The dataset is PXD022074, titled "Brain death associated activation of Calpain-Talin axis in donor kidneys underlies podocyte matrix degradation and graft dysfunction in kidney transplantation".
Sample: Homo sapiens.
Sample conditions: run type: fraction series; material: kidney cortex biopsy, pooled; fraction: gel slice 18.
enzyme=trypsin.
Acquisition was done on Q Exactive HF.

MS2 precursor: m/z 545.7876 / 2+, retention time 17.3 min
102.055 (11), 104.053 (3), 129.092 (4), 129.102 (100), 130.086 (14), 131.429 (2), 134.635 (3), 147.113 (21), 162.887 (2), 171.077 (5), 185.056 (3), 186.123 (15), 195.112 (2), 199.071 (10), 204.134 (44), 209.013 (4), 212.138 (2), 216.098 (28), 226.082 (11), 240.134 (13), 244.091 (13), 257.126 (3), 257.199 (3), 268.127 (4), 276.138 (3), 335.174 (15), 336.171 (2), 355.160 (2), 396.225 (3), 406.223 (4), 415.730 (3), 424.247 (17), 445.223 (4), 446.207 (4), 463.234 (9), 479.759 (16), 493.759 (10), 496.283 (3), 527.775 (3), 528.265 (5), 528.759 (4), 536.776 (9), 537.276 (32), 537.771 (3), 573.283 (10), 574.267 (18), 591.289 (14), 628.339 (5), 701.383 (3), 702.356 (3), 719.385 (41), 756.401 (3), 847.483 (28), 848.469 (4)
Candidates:
1. NEKKQQMGK (almost certain, 99%)
Modifications: none
Elemental formula: C44H79N15O15S
Calculated mass: 1089.5601 Da
Mass error: +0.5 ppm
Bond coverage: 7 of 8
Precursor neutral mass: 1089.561 Da
Order not shown by the fragments: N1-E2
Labelled peaks:
102.055 11 Imm-E
104.053 3 Imm-M
129.092 4 ?
129.102 100 y(1)-H2O
130.086 14 y(1)-NH3
131.429 2 ?
134.635 3 ?
147.113 21 y(1)
162.887 2 ?
171.077 5 ?
185.056 3 ?
186.123 15 y(2)-H2O
195.112 2 ?
199.071 10 ?
204.134 44 y(2)
209.013 4 ?
212.138 2 ?
216.098 28 a(2)
226.082 11 b(2)-H2O
240.134 13 ?
244.091 13 b(2)
257.126 3 int. QQ
257.199 3 int. KK
268.127 4 ?
276.138 3 ?
335.174 15 y(3)
336.171 2 ?
355.160 2 b(3)-NH3
396.225 3 ?
406.223 4 ?
415.730 3 y(7)-NH3++
424.247 17 y(7)++
445.223 4 y(4)-H2O
446.207 4 y(4)-NH3
463.234 9 y(4)
479.759 16 y(8)-H2O++
493.759 10 ?
496.283 3 ?
527.775 3 ?
528.265 5 ?
528.759 4 ?
536.776 9 precursor-H2O++
537.276 32 precursor-NH3++
537.771 3 ?
573.283 10 ?
574.267 18 y(5)-NH3
591.289 14 y(5)
628.339 5 b(5)
701.383 3 ?
702.356 3 y(6)-NH3
719.385 41 y(6)
756.401 3 b(6)
847.483 28 y(7)
848.469 4 ?